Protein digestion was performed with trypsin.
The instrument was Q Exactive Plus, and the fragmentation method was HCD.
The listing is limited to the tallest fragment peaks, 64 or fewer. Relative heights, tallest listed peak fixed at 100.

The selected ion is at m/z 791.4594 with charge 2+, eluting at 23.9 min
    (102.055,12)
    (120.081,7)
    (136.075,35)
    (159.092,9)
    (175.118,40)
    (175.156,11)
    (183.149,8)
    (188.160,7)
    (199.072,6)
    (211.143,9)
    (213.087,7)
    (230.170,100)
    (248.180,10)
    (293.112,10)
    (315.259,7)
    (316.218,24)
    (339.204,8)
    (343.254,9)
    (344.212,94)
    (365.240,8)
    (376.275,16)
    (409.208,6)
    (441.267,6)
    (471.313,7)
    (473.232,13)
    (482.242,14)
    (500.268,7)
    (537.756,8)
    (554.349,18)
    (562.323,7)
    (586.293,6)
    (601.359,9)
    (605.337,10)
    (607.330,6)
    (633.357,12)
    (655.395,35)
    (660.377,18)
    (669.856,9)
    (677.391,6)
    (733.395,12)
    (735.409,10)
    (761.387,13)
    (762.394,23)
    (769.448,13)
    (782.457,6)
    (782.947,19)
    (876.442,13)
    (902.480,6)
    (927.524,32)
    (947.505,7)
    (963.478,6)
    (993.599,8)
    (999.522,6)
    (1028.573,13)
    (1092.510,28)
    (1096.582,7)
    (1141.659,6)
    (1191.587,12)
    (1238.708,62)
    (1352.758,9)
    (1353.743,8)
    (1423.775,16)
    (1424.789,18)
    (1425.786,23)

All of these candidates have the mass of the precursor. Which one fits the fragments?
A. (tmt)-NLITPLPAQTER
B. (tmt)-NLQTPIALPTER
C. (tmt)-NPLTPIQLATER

C, that is, (tmt)-NPLTPIQLATER. The b and y ions that match come to 3 for A, 3 for B and 10 for C.

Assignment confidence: 99%
Annotation: E immonium at 102.055, y1 at 175.118, whole tag at 230.170, a1 at 316.218, internal-PIQ at 339.204, b1 at 344.212, b2 at 441.267, b3 at 554.349, y10-H2O++ at 562.323, b4 at 655.395, prec-H2O++ at 782.457, prec-NH3++ at 782.947, y8 at 927.524, b7 at 993.599, y9 at 1028.573, y10 at 1141.659, y11 at 1238.708